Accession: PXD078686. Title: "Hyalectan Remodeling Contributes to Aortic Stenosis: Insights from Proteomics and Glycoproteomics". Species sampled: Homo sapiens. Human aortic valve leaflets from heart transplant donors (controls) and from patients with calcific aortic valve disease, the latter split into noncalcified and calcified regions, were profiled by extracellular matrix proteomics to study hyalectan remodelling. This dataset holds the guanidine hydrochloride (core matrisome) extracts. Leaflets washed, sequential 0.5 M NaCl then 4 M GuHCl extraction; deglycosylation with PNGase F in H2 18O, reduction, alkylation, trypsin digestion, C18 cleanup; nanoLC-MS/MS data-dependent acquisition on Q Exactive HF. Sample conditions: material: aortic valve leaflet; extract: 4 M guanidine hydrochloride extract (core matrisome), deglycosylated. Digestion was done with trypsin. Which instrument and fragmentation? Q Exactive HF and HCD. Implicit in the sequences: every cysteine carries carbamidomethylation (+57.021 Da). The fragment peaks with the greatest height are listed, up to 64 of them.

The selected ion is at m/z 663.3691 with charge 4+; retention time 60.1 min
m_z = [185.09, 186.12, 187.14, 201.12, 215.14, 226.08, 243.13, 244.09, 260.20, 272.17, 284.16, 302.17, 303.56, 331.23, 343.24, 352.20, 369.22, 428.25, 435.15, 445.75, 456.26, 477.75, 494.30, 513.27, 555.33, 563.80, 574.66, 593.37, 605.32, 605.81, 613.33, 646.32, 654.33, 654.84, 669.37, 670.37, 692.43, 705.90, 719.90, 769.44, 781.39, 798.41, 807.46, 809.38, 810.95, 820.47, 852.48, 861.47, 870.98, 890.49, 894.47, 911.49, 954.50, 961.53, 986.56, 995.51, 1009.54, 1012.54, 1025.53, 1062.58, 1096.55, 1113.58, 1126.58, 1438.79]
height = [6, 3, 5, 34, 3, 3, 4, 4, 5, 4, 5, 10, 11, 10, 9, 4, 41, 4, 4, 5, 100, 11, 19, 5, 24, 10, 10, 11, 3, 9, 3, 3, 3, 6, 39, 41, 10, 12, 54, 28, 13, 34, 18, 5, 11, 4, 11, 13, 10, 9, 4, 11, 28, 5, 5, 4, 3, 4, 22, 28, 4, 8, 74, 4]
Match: ALKDTLTSRPAQGVVTTLENVSPPR (99%)
Bonds covered: 13 of 24; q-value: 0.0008; From protein: Fibronectin (FN1, P02751); Organism: Homo sapiens; Order not fixed by the main ion series: A1-D4, T5-R9, P10-G13, P24-R25
Labelled peaks: int SP 185.09, int TL-CO 187.14, int VT 201.12, int TL 215.14, int EN-H2O 226.08, int LE 243.13, int EN 244.09, y2 272.17, int VSP 284.16, int LTS 302.17, y3-NH3 352.20, y3 369.22, b4 428.25, y4 456.26, y5 555.33, y6 669.37, b13^2+ 670.37, b14^2+ 719.90, b15^2+ 769.44, y7-NH3 781.39, y7 798.41, b16-H2O^2+ 810.95, b17-H2O^2+ 861.47, y8-NH3 894.47, y8 911.49, b9 986.56, y9-NH3 995.51, y9 1012.54, y10-NH3 1096.55, y10 1113.58, b14 1438.79